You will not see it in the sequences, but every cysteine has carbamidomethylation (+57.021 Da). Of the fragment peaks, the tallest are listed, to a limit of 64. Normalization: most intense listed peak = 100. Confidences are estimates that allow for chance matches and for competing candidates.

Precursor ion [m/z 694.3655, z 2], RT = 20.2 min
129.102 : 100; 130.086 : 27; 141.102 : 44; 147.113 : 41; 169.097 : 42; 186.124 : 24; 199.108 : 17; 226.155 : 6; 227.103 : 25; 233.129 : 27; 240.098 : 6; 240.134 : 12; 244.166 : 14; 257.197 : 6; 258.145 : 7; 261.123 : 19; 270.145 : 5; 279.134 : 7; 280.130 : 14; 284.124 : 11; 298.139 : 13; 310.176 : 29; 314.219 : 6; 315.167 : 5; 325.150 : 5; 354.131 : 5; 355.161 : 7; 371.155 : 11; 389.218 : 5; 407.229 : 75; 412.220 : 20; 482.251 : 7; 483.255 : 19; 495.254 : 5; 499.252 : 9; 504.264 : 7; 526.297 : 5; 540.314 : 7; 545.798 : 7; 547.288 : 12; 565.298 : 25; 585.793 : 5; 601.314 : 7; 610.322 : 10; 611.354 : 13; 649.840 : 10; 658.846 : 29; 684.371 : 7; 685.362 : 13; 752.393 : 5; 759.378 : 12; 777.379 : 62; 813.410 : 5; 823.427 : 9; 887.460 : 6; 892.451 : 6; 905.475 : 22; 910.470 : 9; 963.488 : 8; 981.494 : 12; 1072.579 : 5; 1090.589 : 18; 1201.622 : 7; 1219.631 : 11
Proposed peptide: APEGKKPDGTPYK
Conf.: confident
Close rivals: none
Calculated monoisotopic mass: 1386.7143 Da; Mass error: +1.5 ppm; Matched intensity: 87%; Bonds covered: 10 of 12; Protein: Chemotaxis protein CheY (cheY, F7IVK6); Residues whose order the peaks leave open: P7-D8, G9-T10
Matched peaks: y(1)-H2O 129.102 | y(1)-NH3 130.086 | a(2) 141.102 | y(1) 147.113 | b(2) 169.097 | GK internal 186.124 | TP internal 199.108 | KP internal 226.155 | PE internal 227.103 | PY-CO internal 233.129 | KK internal 257.197 | PY internal 261.123 | a(3) 270.145 | b(3)-H2O 280.130 | PEG internal 284.124 | b(3) 298.139 | y(2) 310.176 | GKK internal 314.219 | EGK internal 315.167 | b(4) 355.161 | PDGT internal 371.155 | y(3)-H2O 389.218 | y(3) 407.229 | b(8)++ 412.220 | b(10)-H2O++ 482.251 | b(5) 483.255 | PEGKK internal 540.314 | y(10)++ 545.798 | y(5)-H2O 547.288 | y(5) 565.298 | y(11)-H2O++ 601.314 | y(11)++ 610.322 | b(6) 611.354 | y(12)-H2O++ 649.840 | y(12)++ 658.846 | prec-H2O++ 685.362 | y(7) 777.379 | b(8) 823.427 | y(8)-H2O 887.460 | y(8) 905.475 | b(10)-H2O 963.488 | b(10) 981.494 | y(10)-H2O 1072.579 | y(10) 1090.589 | y(11)-H2O 1201.622 | y(11) 1219.631

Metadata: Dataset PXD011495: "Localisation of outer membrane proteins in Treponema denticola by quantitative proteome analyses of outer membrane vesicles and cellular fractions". The sample material stems from Treponema denticola ATCC 35405. Experimental condition: strain: ATCC 35405. Digestion: trypsin. MS instrument: Q Exactive | fragmentation: HCD.